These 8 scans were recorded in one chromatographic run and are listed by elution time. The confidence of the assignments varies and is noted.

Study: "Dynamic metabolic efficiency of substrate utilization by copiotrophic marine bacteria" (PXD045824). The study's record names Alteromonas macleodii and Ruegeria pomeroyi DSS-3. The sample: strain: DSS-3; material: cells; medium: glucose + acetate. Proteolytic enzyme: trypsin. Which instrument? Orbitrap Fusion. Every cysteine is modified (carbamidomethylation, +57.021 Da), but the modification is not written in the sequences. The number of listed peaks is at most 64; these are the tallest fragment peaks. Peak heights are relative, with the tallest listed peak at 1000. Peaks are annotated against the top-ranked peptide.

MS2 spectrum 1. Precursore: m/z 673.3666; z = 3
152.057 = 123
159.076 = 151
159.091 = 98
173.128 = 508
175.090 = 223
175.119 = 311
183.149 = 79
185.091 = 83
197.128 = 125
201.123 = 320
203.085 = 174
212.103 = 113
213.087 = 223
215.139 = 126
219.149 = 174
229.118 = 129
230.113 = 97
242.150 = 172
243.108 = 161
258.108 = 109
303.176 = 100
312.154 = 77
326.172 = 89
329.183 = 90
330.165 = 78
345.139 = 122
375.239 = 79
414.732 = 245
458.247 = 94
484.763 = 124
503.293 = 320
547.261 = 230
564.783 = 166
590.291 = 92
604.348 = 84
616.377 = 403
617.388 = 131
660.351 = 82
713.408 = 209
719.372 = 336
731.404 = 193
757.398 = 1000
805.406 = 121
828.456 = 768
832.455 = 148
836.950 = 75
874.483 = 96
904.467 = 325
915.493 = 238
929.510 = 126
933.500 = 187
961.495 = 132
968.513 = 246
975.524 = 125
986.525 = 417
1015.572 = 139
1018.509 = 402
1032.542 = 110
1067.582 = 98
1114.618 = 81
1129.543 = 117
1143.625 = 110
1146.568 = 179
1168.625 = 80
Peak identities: y1 +R (175.119) | y3 +AG (303.176) | y5 +SL (503.293) | y6 +I (616.377) | y7 +D (731.404) | y8 +P (828.456) | y8²⁺ (414.732) | y9 +T (929.510) | y10 +G (986.525) | b3 +KFV (375.239) | b6 +SAA (604.348) | b7 +D (719.372) | b8 +I (832.455) | b9 +T (933.500) | y10-H2O (968.513) | y10-H2O²⁺ (484.763) | y11-H2O (1067.582) | y12-H2O (1168.625) | b9-H2O (915.493) | b9-H2O²⁺ (458.247) | internal-SAA-H2O (212.103) | internal-SAA (230.113) | internal-LAG (242.150) | internal-AAD (258.108) | internal-DIT-H2O (312.154) | internal-PDI (326.172) | internal-DIT (330.165) | internal-SAAD (345.139)
Best hit: KFVSAADITVGTPDISLAGR
Match probability: 99%
Formula: C89H148N24O29
Order taken from the database: K1-V3, S4-A6, S16-L17, A18-G19
Looks chimeric with: SIQNFPIGWER, 2+, precursor 673.85. Ions: b2 (201.123) | b3 (329.183) | y4 (547.261) | b5 (590.291) | y6 (757.398) | y7 (904.467) | y8 (1018.509) | y9 (1146.568)

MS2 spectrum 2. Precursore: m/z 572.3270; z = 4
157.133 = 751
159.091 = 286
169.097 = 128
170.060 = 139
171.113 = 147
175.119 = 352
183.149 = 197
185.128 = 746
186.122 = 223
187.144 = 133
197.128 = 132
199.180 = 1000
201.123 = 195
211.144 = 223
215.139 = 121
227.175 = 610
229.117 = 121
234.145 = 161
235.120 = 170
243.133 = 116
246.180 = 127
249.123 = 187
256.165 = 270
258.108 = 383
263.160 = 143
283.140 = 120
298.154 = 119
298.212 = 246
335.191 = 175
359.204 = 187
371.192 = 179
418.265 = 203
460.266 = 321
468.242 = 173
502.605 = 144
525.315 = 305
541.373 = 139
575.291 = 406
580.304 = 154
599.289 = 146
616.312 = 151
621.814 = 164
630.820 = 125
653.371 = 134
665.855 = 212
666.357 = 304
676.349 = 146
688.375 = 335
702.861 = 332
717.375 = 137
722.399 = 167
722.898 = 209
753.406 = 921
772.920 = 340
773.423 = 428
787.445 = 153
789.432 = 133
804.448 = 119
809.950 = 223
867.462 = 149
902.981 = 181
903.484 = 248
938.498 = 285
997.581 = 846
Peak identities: y2 +VK (246.180) | y4 +AT (418.265) | y7 +SPD (717.375) | y14²⁺ (753.406) | y14³⁺ (502.605) | y15²⁺ +I (809.950) | y16²⁺ +D (867.462) | y17²⁺ +A (902.981) | y18²⁺ +A (938.498) | b2 +IL (227.175) | b3 +A (298.212) | y4-NH3²⁺ (201.123) | b10-H2O (997.581) | a2 (199.180) | internal-ALA (256.165) | internal-AAD (258.108) | internal-LAAD (371.192) | y17²⁺ iso1 (903.484)
Best hit: ILALAADIPHLGRLDSPDATVK
Match probability: 90%
Formula: C102H172N28O31
Order taken from the database: P9-D15, S16-D18, A19-T20, V21-K22

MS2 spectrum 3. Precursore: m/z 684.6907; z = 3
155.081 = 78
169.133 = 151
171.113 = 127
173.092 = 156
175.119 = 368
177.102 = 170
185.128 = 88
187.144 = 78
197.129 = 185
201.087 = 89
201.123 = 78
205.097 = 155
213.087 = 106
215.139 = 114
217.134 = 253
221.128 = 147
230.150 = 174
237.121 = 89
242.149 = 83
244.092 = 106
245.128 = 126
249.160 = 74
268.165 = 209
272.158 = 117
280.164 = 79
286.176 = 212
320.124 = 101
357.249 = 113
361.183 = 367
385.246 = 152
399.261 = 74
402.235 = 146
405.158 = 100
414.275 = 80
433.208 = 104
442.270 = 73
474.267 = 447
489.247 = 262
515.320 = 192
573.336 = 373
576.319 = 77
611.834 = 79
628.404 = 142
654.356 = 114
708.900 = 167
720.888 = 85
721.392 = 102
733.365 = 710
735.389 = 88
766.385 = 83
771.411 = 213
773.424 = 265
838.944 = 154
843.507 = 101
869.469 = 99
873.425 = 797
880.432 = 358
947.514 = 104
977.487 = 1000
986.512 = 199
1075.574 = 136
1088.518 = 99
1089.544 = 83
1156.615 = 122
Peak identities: y1 +R (175.119) | y3 +GE (361.183) | y4 +I (474.267) | y5 +V (573.336) | y6 +C (733.365) | y7 +F (880.432) | y8 +P (977.487) | y8²⁺ (489.247) | b2 +TK (230.150) | b4 +TA (402.235) | b5 +I (515.320) | b6 +I (628.404) | b9 +GFD (947.514) | b10 +Q (1075.574) | y9-NH3 (1088.518) | b5-H2O²⁺ (249.160) | internal-TA-H2O (155.081) | internal-IG (171.113) | internal-TA (173.092) | internal-GF-CO (177.102) | internal-AI (185.128) | internal-GF (205.097) | internal-PF-CO (217.134) | internal-DQ (244.092) | internal-PF (245.128) | internal-TAI-H2O (268.165) | internal-TAI (286.176) | internal-GFD (320.124) | internal-TAII (399.261) | internal-PFC (405.158) | internal-IGFD (433.208)
Best hit: TKTAIIGFDQPFCVIGER
Match probability: 99%
Formula: C92H146N24O27S
Order taken from the database: T1-K2, T3-A4, G7-D9, G16-E17

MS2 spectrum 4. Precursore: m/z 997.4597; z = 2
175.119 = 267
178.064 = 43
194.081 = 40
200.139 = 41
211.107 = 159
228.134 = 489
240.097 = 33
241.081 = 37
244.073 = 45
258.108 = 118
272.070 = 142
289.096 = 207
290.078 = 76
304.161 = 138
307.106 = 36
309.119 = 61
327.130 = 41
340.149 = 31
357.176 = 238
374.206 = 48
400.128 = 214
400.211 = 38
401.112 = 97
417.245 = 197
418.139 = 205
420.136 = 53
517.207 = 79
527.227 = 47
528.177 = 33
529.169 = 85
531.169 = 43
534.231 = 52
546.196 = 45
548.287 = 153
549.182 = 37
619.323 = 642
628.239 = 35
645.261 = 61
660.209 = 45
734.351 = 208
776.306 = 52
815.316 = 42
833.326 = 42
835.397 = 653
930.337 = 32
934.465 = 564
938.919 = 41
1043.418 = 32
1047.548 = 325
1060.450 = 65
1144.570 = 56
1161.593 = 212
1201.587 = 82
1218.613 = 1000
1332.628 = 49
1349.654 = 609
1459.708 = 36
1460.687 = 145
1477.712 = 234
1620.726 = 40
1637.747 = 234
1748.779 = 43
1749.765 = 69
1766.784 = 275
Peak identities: y1 +R (175.119) | y2 +E (304.161) | y3 +L (417.245) | y4 +M (548.287) | y5 +A (619.323) | y6 +D (734.351) | y7 +T (835.397) | y8 +V (934.465) | y9 +L (1047.548) | y10 +N (1161.593) | y11 +G (1218.613) | y12 +M (1349.654) | y13 +Q (1477.712) | y14 +C (1637.747) | y15 +E (1766.784) | b2 +VQ (228.134) | b3 +E (357.176) | b4 +C (517.207) | b5 +Q (645.261) | b6 +M (776.306) | b7 +G (833.326) | b9 +NL (1060.450) | y10-NH3 (1144.570) | y11-NH3 (1201.587) | y12-NH3 (1332.628) | y13-H2O (1459.708) | y13-NH3 (1460.687) | y14-NH3 (1620.726) | y15-H2O (1748.779) | y15-NH3 (1749.765) | y16-H2O²⁺ (938.919) | b2-NH3 (211.107) | b3-NH3 (340.149) | b5-NH3 (628.239) | b7-H2O (815.316) | b8-NH3 (930.337) | b9-NH3 (1043.418) | a2 (200.139) | internal-QE-H2O (240.097) | internal-QE (258.108) | internal-EC-H2O (272.070) | internal-CQ (289.096) | internal-EC (290.078) | internal-QEC-H2O (400.128) | internal-QEC (418.139) | internal-CQM (420.136) | internal-QECQ (546.196) | internal-ECQM (549.182)
Best hit: VQECQMGNLVTDAMLER
Match probability: 99%
Formula: C80H136N24O29S3
Order taken from the database: V1-Q2

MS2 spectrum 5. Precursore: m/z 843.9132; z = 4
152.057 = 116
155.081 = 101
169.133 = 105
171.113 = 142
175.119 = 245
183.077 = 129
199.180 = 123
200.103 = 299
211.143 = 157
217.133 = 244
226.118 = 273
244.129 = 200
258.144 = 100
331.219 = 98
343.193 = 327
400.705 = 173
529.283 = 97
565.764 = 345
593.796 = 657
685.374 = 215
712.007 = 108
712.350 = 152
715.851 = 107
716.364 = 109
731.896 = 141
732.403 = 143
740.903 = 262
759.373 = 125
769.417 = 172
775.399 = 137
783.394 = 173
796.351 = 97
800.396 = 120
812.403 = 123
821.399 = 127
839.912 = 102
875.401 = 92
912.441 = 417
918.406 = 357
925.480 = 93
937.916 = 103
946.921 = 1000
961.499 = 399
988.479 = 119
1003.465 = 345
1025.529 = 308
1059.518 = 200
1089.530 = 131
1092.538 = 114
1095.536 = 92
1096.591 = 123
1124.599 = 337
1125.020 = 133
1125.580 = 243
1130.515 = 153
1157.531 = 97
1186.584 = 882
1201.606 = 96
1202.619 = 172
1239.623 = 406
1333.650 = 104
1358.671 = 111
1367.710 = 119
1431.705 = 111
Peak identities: y1 +R (175.119) | y2 +R (331.219) | y6 (685.374) | y6²⁺ (343.193) | y7 +D (800.396) | y7²⁺ (400.705) | y11 (1130.515) | y11²⁺ (565.764) | y16²⁺ (796.351) | y18²⁺ +PF (918.406) | y19²⁺ +G (946.921) | y20²⁺ +I (1003.465) | y21³⁺ +K (712.007) | y22²⁺ +D (1125.020) | b7 (783.394) | b8 +E (912.441) | b9 +I (1025.529) | b10 +V (1124.599) | b11 +D (1239.623) | b12 +K (1367.710) | b13²⁺ +I (740.903) | b14²⁺ +G (769.417) | y19-H2O²⁺ (937.916) | b13-H2O²⁺ (731.896) | internal-GP (155.081) | internal-AGP (226.118) | internal-DK (244.129) | b13-H2O²⁺ iso1 (732.403)
Best hit: GERPTLEEIVDKIGPFTSASDGTGDDAGPERR
Match probability: 90%
Formula: C141H226N42O54
Order taken from the database: G1-E7, P15-F16, T17-D21, G22-D25, A27-E30
Looks chimeric with: GLSPFPGAWTEIAGER, 2+, precursor 844.43. Ions: b2 (171.113) | b3 (258.144) | y7 (775.399) | y10 (1089.530) | y11 (1186.584) | y12 (1333.650)

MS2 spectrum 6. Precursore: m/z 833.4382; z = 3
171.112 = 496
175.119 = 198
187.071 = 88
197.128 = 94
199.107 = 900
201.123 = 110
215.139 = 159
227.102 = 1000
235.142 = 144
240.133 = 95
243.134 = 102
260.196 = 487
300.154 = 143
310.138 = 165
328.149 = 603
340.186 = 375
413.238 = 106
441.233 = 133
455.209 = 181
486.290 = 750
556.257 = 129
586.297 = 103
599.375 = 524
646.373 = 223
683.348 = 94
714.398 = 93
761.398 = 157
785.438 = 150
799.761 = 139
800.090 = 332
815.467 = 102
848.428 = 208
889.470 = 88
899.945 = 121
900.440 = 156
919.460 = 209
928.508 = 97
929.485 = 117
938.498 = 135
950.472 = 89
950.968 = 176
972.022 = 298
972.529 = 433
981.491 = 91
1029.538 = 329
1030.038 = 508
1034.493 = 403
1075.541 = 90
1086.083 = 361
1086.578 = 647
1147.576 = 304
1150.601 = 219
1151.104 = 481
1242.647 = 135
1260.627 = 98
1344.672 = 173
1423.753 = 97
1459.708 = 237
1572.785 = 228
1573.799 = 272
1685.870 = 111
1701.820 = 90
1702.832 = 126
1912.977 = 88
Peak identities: y2 +LK (260.196) | y4 +PE (486.290) | y5 +L (599.375) | y6 +D (714.398) | y7 +A (785.438) | y13 (1423.753) | y16²⁺ +YLR (928.508) | y17²⁺ +S (972.022) | y18²⁺ +D (1029.538) | y19²⁺ +L (1086.083) | y20²⁺ +E (1150.601) | b2 +TP (199.107) | b3 +E (328.149) | b4 +L (441.233) | b5 +D (556.257) | b9 (1075.541) | b17²⁺ (950.472) | b3-H2O (310.138) | b15-H2O²⁺ (848.428) | a2 (171.112) | a3 (300.154) | a4 (413.238) | internal-EG (187.071) | internal-EL-CO (215.139) | internal-PE (227.102) | internal-EL (243.134) | internal-PEL (340.186) | internal-PELD (455.209) | b17²⁺ iso1 (950.968) | y17²⁺ iso1 (972.529) | y18²⁺ iso1 (1030.038) | y19²⁺ iso1 (1086.578) | y20²⁺ iso1 (1151.104)
Best hit: TPELDSYLRPLEEGLADLPELK
Match probability: 99%
Formula: C112H180N26O38
Order taken from the database: T1-P2, Y7-R9, P10-L15, P19-E20, L21-K22

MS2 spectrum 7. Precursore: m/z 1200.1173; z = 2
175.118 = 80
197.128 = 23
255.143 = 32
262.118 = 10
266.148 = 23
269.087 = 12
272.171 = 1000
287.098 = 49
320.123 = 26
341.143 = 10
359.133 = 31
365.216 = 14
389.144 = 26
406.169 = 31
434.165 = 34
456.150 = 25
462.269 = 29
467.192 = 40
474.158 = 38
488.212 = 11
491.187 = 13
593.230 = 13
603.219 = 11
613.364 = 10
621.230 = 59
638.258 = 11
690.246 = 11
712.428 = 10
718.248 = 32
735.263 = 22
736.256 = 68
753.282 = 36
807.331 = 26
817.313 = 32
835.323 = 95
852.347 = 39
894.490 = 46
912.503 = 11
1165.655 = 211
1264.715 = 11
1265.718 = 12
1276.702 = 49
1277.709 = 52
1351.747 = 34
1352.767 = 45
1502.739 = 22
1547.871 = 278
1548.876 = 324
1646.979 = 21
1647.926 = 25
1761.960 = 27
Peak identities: y1 +R (175.118) | y2 +P (272.171) | y5 +LLD (613.364) | y6 +V (712.428) | y8 +AE (912.503) | y11 +PGV (1165.655) | y12 +V (1264.715) | y13 +S (1351.747) | y15 +PV (1547.871) | y17 +DV (1761.960) | b3 +DGN (287.098) | b4 +F (434.165) | b5 +G (491.187) | b6 +F (638.258) | b7 +D (753.282) | b8 +V (852.347) | y2-NH3 (255.143) | y8-H2O (894.490) | b3-H2O (269.087) | b5-NH3 (474.158) | b6-NH3 (621.230) | b7-H2O (735.263) | b7-NH3 (736.256) | b8-NH3 (835.323) | a4 (406.169) | internal-VP (197.128) | internal-NF (262.118) | internal-GFD (320.123) | internal-FGFD (467.192) | y12 iso1 (1265.718) | y15 iso1 (1548.876)
Best hit: DGNFGFDVPVSVPGVAEVLLDPR
Match probability: 99%
Formula: C109H167N27O34
Order taken from the database: D1-N3, P9-V10, P13-V15, A16-E17, L19-D21

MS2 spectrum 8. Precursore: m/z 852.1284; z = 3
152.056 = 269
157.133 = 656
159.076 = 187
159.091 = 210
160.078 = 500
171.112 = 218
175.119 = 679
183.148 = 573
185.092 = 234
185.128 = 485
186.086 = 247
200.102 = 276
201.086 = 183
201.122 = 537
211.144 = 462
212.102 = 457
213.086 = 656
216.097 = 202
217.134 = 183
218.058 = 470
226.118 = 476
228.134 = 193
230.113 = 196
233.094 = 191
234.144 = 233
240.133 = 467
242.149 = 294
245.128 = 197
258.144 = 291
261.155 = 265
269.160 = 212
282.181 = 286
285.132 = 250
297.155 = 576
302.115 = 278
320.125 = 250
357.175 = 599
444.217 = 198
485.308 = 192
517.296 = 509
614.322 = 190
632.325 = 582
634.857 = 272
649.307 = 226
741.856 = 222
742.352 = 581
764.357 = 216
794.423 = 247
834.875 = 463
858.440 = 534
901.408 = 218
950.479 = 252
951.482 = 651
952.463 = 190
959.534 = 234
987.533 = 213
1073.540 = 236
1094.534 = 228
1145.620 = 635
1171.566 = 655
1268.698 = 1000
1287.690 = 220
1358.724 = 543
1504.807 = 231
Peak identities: y5 (517.296) | y6 +D (632.325) | y9 +EII (987.533) | y12 +PLA (1268.698) | y12²⁺ (634.857) | b2 +GC (218.058) | y2-H2O (258.144)
Best hit: GCISIAAPGAAFGLPLAEIIDIGAEK
Match probability: 60%
Competing matches: another sequence or form, 40%